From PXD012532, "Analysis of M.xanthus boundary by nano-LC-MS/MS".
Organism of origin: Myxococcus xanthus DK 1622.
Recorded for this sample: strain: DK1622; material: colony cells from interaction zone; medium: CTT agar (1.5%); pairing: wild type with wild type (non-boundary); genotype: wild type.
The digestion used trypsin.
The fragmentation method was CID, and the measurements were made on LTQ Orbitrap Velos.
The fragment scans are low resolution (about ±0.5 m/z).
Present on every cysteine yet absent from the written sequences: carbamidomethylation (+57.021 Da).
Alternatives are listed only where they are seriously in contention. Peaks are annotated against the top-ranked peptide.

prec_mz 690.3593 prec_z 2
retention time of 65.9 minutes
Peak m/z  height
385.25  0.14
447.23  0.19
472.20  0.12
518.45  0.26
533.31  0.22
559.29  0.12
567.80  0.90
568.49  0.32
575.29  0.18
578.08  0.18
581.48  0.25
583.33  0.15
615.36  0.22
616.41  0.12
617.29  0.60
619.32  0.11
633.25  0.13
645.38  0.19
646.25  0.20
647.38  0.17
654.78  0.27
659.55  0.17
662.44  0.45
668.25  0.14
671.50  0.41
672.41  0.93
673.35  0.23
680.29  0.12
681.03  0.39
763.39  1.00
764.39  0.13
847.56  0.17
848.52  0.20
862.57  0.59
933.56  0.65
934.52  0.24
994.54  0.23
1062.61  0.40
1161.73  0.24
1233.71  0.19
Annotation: 447.23 [b4], 518.45 [b5], 533.31 [y5], 581.48 [y11(2+)], 617.29 [b6 or y12(2+)], 645.38 [y6-NH3], 662.44 [y6], 681.03 [precursor-H2O(2+)], 763.39 [y7], 764.39 [y7 M+1], 847.56 [b8], 862.57 [y8], 933.56 [y9], 934.52 [b9], 1062.61 [y10], 1161.73 [y11], 1233.71 [b12]
Putative peptide: FAVEAVTESEGLK
P(correct): 0.99
Mods: none | Elemental formula: C61H98N14O22 | Error: +4.4 ppm | Cleavages seen: 9 of 12 | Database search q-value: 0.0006 | Source protein: 3-hydroxybutyryl-CoA dehydrogenase (mmgB, Q1D5U1) | Precursor neutral mass: 1378.704 Da | Order not shown by the fragments: F1-A2, E10-L12